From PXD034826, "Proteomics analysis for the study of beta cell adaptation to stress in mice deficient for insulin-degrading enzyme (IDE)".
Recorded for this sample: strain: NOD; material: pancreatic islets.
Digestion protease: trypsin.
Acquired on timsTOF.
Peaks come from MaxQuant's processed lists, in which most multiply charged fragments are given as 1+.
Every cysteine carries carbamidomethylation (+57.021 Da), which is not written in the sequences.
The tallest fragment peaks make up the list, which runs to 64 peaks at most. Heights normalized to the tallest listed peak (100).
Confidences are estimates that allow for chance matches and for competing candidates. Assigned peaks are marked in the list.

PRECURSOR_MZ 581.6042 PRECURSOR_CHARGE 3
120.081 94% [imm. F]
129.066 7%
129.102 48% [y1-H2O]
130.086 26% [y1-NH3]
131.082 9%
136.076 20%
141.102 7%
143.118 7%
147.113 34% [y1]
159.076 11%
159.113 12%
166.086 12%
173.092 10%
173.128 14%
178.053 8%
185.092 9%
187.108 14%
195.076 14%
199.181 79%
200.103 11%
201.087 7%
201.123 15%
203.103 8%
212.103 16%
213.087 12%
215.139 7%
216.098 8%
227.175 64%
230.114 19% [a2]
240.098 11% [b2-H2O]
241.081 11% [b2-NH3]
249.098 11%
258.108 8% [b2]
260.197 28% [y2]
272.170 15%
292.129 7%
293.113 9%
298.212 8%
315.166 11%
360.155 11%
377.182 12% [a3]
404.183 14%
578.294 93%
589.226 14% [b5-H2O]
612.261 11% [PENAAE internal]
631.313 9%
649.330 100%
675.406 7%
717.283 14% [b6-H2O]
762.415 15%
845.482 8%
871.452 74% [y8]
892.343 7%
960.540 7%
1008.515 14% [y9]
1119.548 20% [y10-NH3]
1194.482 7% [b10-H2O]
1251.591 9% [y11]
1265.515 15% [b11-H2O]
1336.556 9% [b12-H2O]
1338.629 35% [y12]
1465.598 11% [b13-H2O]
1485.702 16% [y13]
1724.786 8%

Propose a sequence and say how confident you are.
* QEFSDQHPENAAEIK 99%

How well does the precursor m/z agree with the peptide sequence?
Theoretical m/z = 581.6042, thus error = 0.0 ppm.

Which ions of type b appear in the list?
b2.

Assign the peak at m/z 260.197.
The peak at m/z 260.197 comes from y2, that is, the last 2 residues (IK), charge 1+.

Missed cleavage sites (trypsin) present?
Zero missed sites.